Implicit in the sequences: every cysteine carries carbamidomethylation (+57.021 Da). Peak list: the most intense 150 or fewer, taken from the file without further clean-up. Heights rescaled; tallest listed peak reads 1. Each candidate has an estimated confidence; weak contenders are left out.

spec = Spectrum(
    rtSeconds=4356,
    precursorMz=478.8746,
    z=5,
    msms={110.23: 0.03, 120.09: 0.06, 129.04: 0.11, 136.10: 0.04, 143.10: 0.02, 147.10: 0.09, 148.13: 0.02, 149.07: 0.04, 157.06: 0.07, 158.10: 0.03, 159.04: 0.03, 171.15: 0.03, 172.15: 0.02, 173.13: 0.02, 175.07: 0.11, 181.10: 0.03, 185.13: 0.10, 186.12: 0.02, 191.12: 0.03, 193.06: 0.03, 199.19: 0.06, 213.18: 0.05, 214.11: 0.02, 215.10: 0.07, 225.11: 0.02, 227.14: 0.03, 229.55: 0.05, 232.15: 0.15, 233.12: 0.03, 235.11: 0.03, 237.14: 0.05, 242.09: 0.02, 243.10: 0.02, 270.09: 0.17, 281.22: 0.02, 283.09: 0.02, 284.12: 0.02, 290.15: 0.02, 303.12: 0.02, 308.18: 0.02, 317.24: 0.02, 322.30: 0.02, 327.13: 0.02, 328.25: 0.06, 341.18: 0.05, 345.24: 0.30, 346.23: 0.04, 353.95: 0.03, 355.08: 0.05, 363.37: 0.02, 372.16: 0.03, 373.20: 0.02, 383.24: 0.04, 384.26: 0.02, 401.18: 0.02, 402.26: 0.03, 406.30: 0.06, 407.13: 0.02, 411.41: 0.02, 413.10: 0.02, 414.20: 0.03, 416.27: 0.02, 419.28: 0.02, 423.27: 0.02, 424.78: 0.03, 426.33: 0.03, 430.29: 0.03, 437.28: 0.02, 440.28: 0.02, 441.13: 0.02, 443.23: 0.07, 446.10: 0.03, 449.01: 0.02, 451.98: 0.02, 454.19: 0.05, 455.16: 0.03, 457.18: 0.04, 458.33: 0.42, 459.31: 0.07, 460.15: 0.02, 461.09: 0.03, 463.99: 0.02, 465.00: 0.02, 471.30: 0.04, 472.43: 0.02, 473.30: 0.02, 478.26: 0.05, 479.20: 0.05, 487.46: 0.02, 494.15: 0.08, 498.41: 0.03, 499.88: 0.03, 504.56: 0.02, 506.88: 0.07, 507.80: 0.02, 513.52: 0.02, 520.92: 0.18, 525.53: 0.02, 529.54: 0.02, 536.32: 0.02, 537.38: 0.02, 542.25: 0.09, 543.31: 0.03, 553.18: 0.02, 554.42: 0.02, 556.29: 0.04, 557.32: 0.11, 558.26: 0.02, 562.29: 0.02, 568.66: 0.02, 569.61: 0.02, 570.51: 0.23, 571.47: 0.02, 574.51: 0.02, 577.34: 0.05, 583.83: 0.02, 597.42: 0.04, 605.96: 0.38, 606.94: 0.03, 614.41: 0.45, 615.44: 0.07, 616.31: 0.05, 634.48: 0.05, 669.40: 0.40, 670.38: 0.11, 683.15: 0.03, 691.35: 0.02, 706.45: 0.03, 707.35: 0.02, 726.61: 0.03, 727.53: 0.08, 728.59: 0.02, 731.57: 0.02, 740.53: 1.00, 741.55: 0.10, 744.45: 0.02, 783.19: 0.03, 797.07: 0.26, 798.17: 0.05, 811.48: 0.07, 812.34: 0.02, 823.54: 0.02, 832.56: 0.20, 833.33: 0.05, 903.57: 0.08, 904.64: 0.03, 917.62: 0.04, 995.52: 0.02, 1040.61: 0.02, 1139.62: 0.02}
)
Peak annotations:
- 175.07: y1+
- 185.13: a2+
- 213.18: b2+
- 232.15: y2+
- 345.24: y3+
- 458.33: y4+
- 459.31: y4+ iso1
- 494.15: b14+++
- 520.92: b9++
- 542.25: y11++
- 557.32: y5+
- 558.26: y5+ iso1
- 570.51: b10++
- 605.96: b11++
- 614.41: y6+
- 615.44: y6+ iso1
- 669.40: b6+
- 670.38: b6+ iso1
- 727.53: y7+
- 728.59: y7+ iso1
- 740.53: b14++
- 797.07: b15++
- 832.56: b16++
- 903.57: b8+
- 904.64: b8+ iso1
- 1040.61: b9+
- 1139.62: b10+
Interpretation: LVNARDPHHVAPGDIAIGVIIGR (almost certain)
Mass error: +1.0 ppm
Intensity explained: 56%
Bond coverage: 16 of 22
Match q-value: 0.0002
Observed mass: 2389.337 Da
Order not fixed by the main ion series: L1-V2, N3-D6, P7-H8, G13-D14

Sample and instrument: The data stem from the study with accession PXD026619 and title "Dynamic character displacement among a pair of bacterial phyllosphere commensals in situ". The study covers Rhizobium sp. Leaf68 and Sphingomonas sp. Leaf257. Protease: trypsin. How were the spectra acquired? On Orbitrap Fusion, using HCD. MS2 resolution: low (0.5 m/z tolerance).